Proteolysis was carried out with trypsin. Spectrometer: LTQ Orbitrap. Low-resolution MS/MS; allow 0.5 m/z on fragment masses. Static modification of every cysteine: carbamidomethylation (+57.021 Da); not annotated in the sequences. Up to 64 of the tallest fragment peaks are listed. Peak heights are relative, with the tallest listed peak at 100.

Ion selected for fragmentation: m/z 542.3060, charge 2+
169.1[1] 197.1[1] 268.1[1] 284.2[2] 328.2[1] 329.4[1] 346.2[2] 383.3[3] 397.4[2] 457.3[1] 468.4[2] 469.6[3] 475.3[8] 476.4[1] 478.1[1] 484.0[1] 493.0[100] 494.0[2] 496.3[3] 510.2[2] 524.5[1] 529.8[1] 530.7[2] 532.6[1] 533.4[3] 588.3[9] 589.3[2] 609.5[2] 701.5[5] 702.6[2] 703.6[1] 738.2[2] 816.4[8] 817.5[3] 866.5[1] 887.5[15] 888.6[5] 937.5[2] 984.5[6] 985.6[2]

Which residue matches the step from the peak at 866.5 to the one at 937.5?
Subtraction gives 71.0, which matches the residue mass of alanine (A) (71.0).

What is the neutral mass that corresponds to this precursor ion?
(m/z − 1.00728) × 2 = 1082.597 Da.

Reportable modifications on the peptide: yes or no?
Modifications to report: none.

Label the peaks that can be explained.
y3 346.2 | y4 475.3 | y5 588.3 | y6 701.5 | y7 816.4 | y8 887.5 | y9 984.5 | y9^2 493.0 | b4 383.3 | b5 496.3 | b8 866.5 | b9 937.5 | precursor-H2O^2 533.4 | y4 isotope 476.4 | y5 isotope 589.3 | y6 isotope 702.6 | y7 isotope 817.5 | y8 isotope 888.6 | y9 isotope 985.6

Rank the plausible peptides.
VPADLLEQAK
Probability: 99%
Other possibilities: -

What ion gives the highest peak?
m/z 493.0, ion y9^2, the last 9 residues (PADLLEQAK), charge 2+.

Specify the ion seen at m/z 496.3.
The ion at m/z 496.3 is b5, corresponding to the first 5 residues (VPADL), charge 1+.

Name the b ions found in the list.
b4, b5, b8 and b9.

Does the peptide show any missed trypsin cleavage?
No site was missed.